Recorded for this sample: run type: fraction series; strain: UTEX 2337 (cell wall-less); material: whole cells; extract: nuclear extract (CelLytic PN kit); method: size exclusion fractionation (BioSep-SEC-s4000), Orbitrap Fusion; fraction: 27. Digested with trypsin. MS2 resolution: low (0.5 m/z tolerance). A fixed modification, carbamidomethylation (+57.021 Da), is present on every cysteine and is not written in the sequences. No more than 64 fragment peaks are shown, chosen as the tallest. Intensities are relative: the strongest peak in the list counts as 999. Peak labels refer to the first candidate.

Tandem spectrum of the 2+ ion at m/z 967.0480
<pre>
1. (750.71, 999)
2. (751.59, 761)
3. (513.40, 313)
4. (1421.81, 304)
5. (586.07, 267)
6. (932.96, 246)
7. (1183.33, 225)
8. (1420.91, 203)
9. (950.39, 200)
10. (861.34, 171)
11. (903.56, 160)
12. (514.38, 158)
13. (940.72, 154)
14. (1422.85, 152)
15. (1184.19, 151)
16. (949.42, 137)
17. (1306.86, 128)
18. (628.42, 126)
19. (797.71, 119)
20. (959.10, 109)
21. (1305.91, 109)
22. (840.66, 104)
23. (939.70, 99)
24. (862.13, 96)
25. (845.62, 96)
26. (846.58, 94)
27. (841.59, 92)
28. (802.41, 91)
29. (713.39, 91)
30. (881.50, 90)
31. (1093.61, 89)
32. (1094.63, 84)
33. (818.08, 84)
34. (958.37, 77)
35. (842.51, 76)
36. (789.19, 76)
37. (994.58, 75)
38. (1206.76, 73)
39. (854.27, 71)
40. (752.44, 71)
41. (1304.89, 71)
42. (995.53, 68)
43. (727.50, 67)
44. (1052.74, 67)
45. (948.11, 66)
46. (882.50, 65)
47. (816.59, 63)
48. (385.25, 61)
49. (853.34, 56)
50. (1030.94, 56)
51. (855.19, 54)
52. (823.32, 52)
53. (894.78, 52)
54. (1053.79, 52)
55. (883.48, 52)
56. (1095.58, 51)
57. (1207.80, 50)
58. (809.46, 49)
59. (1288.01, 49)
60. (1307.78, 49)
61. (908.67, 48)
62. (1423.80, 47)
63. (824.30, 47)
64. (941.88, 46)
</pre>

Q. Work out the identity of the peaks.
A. 513.40 y4, 628.42 y5 +D, 840.66 y7 +LV, 939.70 y8 +V, 1052.74 y9 +I, 789.19 y14++, 861.34 y16++ +SG, 881.50 b9, 994.58 b10 +I, 1093.61 b11 +V, 1206.76 b12 +L, 1305.91 b13 +V, 1420.91 b14 +D, 845.62 b16++ +LR, 958.37 precursor-H2O++, 882.50 b9 isotope, 1053.79 y9 isotope, 1207.80 b12 isotope

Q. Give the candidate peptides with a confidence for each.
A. LVSGGTDNHIVLVDLRPK
Certainty: 99%

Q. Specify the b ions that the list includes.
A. b9, b10, b11, b12, b13, b14 and b16.